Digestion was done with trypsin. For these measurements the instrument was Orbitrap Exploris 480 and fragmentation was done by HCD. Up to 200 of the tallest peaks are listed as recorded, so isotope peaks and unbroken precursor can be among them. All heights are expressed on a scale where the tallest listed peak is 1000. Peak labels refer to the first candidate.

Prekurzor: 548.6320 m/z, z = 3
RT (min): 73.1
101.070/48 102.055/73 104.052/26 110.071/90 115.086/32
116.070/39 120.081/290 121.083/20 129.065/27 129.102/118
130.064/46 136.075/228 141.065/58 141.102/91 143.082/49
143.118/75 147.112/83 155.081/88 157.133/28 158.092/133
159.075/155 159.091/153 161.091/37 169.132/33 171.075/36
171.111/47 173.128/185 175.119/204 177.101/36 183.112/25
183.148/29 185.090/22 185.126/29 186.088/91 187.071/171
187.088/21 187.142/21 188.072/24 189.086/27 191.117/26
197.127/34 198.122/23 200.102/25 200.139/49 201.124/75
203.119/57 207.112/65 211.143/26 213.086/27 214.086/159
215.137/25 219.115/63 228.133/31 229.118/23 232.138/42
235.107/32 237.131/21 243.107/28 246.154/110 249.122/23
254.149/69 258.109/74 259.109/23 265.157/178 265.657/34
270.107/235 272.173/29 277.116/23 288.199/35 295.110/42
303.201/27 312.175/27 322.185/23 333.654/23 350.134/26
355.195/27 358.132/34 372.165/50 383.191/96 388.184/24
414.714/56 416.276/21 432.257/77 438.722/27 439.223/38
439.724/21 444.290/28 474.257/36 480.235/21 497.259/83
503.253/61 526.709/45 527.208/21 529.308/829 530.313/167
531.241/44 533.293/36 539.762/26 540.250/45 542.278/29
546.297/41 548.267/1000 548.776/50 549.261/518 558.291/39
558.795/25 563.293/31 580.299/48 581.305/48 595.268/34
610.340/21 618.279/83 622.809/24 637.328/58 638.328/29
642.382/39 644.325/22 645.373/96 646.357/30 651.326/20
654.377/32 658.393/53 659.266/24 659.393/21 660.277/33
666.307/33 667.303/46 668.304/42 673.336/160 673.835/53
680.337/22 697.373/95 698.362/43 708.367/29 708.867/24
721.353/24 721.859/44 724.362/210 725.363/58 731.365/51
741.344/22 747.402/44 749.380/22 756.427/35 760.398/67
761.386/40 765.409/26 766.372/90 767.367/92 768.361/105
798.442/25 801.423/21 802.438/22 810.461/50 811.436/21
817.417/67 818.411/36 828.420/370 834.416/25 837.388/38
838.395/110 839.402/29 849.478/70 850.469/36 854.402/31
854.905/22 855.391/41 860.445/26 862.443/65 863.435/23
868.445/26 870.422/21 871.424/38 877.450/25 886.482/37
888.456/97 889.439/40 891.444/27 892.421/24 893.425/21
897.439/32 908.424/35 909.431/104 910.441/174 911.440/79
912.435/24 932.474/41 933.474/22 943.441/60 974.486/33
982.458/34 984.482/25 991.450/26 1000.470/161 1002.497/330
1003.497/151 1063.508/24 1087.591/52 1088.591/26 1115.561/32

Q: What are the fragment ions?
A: 175.119 is y1+, 432.257 is y4+, 529.308 is y5+, 265.157 is y5++, 642.382 is y6+, 756.427 is y7+, 546.297 is b4+, 645.373 is b5+, 760.398 is b6+, 817.417 is b7+, 888.456 is b8+, 1002.497 is b9+, 558.291 is b10++, 158.092 is y1-NH3+, 871.424 is b8-NH3+, 984.482 is b9-H2O+, 243.107 is internal GAN, 355.195 is internal PASV, 358.132 is internal N(deam)GAN, 102.055 is imm. E, 120.081 is imm. F, 121.083 is imm. F M+1, 265.657 is y5++ M+1, 530.313 is y5+ M+1, 558.795 is b10++ M+1, 1003.497 is b9+ M+1

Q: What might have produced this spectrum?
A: FREIVN(deam)GANIPASVR (0.99)

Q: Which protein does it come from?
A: RND family transmembrane transporter (RL3725, Q1MCW6, Rhizobium johnstonii), residues 845 to 859 (not unique: other genes encoding it, 1).